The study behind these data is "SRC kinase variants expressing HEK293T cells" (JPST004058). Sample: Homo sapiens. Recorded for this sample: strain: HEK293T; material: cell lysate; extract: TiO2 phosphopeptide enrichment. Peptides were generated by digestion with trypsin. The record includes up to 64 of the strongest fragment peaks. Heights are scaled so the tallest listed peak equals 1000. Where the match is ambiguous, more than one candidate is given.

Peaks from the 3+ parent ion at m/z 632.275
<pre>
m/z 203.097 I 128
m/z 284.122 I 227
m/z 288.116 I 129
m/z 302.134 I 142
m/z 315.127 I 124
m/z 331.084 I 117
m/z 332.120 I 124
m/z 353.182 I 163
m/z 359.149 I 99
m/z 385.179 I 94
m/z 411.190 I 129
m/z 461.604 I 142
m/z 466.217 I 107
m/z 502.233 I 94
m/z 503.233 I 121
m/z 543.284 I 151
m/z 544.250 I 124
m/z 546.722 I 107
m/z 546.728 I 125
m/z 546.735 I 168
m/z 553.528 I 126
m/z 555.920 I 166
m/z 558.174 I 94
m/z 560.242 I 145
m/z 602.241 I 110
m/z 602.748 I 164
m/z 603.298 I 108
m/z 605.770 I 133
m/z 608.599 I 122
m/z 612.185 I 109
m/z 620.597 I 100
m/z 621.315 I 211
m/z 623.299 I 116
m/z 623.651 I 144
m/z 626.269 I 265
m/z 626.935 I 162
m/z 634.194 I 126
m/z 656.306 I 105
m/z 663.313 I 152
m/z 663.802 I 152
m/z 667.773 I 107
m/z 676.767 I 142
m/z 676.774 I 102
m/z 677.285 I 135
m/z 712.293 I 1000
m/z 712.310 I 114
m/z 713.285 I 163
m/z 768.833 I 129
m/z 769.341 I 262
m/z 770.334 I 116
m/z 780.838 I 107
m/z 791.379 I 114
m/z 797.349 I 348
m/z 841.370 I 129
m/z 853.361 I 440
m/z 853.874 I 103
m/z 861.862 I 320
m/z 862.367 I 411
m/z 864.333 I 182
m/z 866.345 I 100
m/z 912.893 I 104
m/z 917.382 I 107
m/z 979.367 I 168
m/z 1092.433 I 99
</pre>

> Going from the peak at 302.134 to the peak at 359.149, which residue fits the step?
Gap of 57.015 observed, consistent with residue mass 57.021 for glycine (G).

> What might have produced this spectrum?
ATEGIAMEIDY(ph)ASC(cam)KR
How sure: 99%

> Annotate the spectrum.
b(3)-H2O (284.12), int. TEG (288.12), b(3) (302.13), b(4) (359.15), b(6) (543.28), y(8)++ (546.73), y(9)-H2O++ (602.24), y(9)-NH3++ (602.75), y(5)-H2O (603.30), y(5) (621.32), parent-H2O+++ (626.27), b(7)-H2O (656.31), y(10)-H2O++ (667.77), y(10)++ (676.77), y(11)++ (712.29), y(12)++ (768.83), y(13)++ (797.35), y(14)-NH3++ (853.36), y(14)++ (861.86), y(14)++ isotope (862.37), y(6) (864.33), y(7) (979.37), y(8) (1092.43)

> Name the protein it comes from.
Paired amphipathic helix protein Sin3a (SIN3A, Q96ST3), residues 538 to 553.

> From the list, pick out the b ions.
b3, b4 and b6.

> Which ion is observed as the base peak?
The m/z 712.293 peak is y(11)++, meaning the last 11 residues (AMEIDYASCKR), charge 2+.